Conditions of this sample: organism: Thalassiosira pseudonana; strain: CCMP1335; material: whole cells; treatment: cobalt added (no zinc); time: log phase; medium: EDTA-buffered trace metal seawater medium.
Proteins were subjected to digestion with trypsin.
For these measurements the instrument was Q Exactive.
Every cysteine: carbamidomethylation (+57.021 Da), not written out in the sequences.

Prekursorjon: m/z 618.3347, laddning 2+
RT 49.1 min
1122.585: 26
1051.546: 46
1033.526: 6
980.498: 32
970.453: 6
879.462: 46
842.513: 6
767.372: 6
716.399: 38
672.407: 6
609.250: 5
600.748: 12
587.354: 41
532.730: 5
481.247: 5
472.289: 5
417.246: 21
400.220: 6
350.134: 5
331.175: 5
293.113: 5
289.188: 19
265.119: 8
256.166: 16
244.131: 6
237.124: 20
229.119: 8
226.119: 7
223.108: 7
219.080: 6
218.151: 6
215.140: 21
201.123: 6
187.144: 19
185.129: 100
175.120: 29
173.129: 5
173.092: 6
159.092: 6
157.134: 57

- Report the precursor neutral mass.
  M = (m/z − 1.00728) × 2 = 1234.655 Da.

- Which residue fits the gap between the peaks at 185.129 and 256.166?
  The spacing of 71.037 matches alanine (A), whose residue mass is 71.037.

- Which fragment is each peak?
  218.151 y2 +AK | 289.188 y3 +A | 417.246 y4 +Q | 587.354 y6 +GI | 716.399 y7 +E | 879.462 y8 +Y | 980.498 y9 +T | 1051.546 y10 +A | 1122.585 y11 +A | 185.129 b2 +IA | 256.166 b3 +A | 201.123 y2-NH3 | 400.220 y4-NH3 | 1033.526 y10-H2O | 157.134 a2 | 173.092 internal AT | 226.119 internal AAT-H2O | 237.124 internal TY-CO | 244.131 internal AAT | 265.119 internal TY | 293.113 internal YE | 350.134 internal YEG

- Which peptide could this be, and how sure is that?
  IAATYEGIQAAK, high, 99%